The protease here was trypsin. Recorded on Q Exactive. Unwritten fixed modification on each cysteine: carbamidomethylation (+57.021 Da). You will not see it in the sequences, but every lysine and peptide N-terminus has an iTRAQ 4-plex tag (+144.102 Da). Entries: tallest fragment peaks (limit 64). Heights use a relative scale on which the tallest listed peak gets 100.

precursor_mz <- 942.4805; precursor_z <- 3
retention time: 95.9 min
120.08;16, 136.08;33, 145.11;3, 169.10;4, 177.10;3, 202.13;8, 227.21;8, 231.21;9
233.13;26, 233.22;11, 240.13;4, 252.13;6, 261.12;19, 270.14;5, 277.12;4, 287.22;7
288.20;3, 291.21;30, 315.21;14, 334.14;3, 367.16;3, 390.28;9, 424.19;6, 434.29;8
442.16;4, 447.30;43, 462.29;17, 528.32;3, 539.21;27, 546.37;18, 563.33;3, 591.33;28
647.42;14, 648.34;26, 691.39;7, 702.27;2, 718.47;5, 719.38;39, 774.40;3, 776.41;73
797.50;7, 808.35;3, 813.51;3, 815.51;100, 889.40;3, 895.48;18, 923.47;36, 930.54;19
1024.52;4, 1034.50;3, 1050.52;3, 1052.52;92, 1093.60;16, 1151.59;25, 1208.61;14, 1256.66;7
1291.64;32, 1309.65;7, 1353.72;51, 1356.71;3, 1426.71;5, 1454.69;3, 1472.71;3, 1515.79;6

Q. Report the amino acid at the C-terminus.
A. Lysine, written K.

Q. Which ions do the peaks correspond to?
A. y1 +K at 291.21 | y2 +V at 390.28 | y3 +G at 447.30 | y4 +V at 546.37 | y5 +T at 647.42 | y7 +PA at 815.51 | y8 +D at 930.54 | y9 +Y at 1093.60 | y10 +Y at 1256.66 | y11 +P at 1353.72 | b1 +G at 202.13 | b2 +I at 315.21 | b3 +F at 462.29 | b4 +E at 591.33 | b5 +G at 648.34 | b6 +A at 719.38 | b7 +G at 776.41 | b8 +F at 923.47 | b9 +E at 1052.52 | b10 +V at 1151.59 | b11 +G at 1208.61 | b12 +T at 1309.65 | b13 +Y at 1472.71 | y7-18 at 797.50 | b9-18 at 1034.50 | b12-18 at 1291.64 | a2 at 287.22 | a3 at 434.29 | a4 at 563.33 | a6 at 691.39 | a8 at 895.48 | a9 at 1024.52 | int. PA at 169.10 | int. YP-28 at 233.13 | int. PAT-18 at 252.13 | int. YP at 261.12 | int. PAT at 270.14 | int. FE at 277.12 | int. FEG at 334.14 | int. YPY at 424.19 | int. YYD at 442.16 | int. PYYD at 539.21 | imm. F at 120.08 | imm. Y at 136.08 | intact tag at 145.11

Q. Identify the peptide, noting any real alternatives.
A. GIFEGAGFEVGTYPYYDPATVGVK
Reliability: 99%
Competing matches: none

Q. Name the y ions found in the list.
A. y1, y2, y3, y4, y5, y7, y8, y9, y10 and y11.